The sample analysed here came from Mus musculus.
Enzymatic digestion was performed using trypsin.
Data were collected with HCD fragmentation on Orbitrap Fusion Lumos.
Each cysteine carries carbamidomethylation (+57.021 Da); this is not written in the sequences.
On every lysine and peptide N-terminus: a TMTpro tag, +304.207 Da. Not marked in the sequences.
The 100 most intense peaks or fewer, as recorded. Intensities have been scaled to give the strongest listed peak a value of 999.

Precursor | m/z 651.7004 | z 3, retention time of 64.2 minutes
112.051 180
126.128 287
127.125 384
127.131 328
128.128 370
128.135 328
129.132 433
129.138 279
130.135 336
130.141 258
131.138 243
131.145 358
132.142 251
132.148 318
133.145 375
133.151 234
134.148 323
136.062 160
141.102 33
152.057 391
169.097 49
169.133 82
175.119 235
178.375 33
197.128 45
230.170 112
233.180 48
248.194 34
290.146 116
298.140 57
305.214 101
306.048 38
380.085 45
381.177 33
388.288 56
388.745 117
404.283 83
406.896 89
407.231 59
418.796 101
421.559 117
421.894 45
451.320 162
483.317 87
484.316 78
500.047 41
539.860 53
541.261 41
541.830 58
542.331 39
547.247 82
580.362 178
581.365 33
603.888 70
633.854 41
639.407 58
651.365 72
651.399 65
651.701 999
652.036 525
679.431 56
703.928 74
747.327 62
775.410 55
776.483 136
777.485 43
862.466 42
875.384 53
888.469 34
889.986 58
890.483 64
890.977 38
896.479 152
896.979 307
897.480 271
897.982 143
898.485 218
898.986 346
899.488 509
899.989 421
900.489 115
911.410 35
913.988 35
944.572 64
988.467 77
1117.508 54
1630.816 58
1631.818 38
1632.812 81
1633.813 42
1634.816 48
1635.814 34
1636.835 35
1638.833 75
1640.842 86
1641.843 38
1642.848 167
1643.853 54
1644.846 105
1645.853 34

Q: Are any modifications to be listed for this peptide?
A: No, there is none to report.

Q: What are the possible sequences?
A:
* VKELQAEQEDR (confident, 99%)

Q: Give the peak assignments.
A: 126.128 reporter ion | 127.125 reporter ion | 127.131 reporter ion | 128.128 reporter ion | 128.135 reporter ion | 129.132 reporter ion | 129.138 reporter ion | 130.135 reporter ion | 130.141 reporter ion | 131.138 reporter ion | 131.145 reporter ion | 132.142 reporter ion | 132.148 reporter ion | 133.145 reporter ion | 133.151 reporter ion | 134.148 reporter ion | 175.119 y1 | 290.146 y2 | 305.214 tag ion | 404.283 b1 | 418.796 b2++ | 483.317 b3++ | 539.860 b4++ | 547.247 y4 | 603.888 b5++ | 639.407 b6++ | 651.701 precursor+++ | 652.036 precursor+++ M+1 | 703.928 b7++ | 747.327 y6 | 775.410 y10++ | 875.384 y7 | 889.986 b10++ | 890.483 b10++ M+1 | 890.977 b10++ M+2 | 988.467 y8 | 1117.508 y9

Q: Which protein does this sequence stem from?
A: Vigilin (Hdlbp, Q8VDJ3), residues 1038 to 1048.

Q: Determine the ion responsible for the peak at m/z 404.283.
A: The signal at m/z 404.283 is annotated b1: the first residue (V), charge 1+.

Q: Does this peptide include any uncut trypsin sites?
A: 1 in total, after K2.

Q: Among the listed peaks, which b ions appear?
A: b1, b2, b3, b4, b5, b6, b7 and b10.